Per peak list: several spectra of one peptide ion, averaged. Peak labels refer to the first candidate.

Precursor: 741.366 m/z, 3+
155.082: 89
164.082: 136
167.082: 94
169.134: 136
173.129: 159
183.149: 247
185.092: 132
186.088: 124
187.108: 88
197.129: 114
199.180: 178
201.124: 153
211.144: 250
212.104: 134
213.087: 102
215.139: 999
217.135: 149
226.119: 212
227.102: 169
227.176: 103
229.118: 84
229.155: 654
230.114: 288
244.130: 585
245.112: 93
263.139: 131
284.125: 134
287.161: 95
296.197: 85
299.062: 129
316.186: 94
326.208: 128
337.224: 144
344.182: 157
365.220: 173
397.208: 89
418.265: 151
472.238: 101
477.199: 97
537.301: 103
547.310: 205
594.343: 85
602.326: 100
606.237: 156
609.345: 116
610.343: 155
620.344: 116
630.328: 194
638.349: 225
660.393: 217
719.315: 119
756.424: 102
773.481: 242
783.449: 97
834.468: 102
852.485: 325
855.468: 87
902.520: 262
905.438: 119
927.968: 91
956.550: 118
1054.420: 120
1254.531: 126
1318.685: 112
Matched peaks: 902.520 y8 | 773.481 y7 | 660.393 y6 | 547.310 y5 | 201.124 y4-17^2 | 418.265 y4 | 1318.685 y12
Candidate: AAPSY(carb)EELSNSQELLETGIK (prob. 90%)
Molecular formula: C95H152N24O37; Cleavages seen: 6 of 19; Protein match: ATP synthase subunit beta (atpD, P0ABB4); Position in protein: 113-132; Protein's organism: Escherichia coli; Residues whose order the peaks leave open: A1-L8, S9-Q12, T17-K20

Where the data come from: The sample was prepared from Escherichia coli. Fragmentation: HCD.